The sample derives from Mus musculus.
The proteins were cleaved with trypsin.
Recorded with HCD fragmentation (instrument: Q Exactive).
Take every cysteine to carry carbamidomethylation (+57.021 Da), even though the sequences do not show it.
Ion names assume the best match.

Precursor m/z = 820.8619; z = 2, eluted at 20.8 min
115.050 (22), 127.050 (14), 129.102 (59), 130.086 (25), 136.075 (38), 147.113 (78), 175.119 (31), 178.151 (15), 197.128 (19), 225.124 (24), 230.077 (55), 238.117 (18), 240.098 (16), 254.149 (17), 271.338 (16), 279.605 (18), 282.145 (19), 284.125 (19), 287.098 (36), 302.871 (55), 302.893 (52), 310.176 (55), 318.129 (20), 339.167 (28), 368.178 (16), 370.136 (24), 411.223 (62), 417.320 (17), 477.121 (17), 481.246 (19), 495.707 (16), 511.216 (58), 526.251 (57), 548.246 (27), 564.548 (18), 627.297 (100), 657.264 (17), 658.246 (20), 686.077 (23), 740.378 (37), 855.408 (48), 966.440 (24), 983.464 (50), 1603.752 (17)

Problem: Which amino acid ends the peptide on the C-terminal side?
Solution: Lysine (K).

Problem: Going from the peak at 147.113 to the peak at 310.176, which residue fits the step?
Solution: Gap 163.063: tyrosine (Y), residue mass 163.063.

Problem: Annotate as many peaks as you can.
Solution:
147.113 y1 +K
310.176 y2 +Y
411.223 y3 +T
526.251 y4 +D
627.297 y5 +T
740.378 y6 +I
855.408 y7 +D
983.464 y8 +Q
225.124 b2 +(-17.03)-QI
282.145 b3 +G
339.167 b4 +G
511.216 b6 +DG
658.246 b7 +M(+15.99)
129.102 y1-18
130.086 y1-17
966.440 y8-17
197.128 a2
254.149 a3
115.050 internal GG
230.077 internal GGD
287.098 internal GGDG
318.129 internal TDT
136.075 Imm-Y

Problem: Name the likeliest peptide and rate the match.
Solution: (-17.03)-QIGGDGM(+15.99)QDITDTYK
Confidence: near certain

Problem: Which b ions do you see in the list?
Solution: b2, b3, b4, b6 and b7.

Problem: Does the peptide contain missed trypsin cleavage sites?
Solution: None present.

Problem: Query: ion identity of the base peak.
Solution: m/z: 627.297 | Ion: y5 | Description: the last 5 residues (TDTYK), charge 1+